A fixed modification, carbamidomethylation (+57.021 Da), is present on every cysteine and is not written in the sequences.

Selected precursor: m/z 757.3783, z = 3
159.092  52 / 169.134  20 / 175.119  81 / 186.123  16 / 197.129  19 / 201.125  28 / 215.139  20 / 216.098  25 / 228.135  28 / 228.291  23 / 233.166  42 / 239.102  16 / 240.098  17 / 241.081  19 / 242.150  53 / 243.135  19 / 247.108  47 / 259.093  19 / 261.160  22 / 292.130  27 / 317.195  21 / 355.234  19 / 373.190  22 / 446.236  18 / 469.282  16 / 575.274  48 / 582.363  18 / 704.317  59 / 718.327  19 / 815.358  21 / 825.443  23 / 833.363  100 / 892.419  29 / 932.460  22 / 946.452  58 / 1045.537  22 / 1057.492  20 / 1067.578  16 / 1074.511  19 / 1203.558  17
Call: LQLNIQDLEEQLEEEEAAR [0.99]
Molecular formula: C95H156N26O38; Explained intensity: 63%; Order not shown by the fragments: L1-Q2, Q6-D7, L8-E9
Peak identities:
175.119  y1
215.139  int. LE-CO
228.135  int. LN
241.081  int. EE-H2O
242.150  b2
243.135  int. LE
259.093  int. EE
317.195  y3
355.234  b3
446.236  y4
469.282  b4
575.274  y5
582.363  b5
704.317  y6
815.358  y7-H2O
825.443  b7
833.363  y7
892.419  y15-H2O++
946.452  y8
1057.492  y9-NH3
1067.578  b9
1074.511  y9
1203.558  y10

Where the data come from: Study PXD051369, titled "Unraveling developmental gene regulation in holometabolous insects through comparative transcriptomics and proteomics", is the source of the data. The specimen is from Bombyx mori. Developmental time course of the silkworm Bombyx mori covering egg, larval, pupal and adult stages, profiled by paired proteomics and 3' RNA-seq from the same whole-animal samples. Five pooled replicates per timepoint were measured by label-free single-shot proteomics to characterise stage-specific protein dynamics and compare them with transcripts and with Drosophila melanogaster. The digesting enzyme was trypsin. MS2 spectra: HCD, acquired on Orbitrap Exploris 480.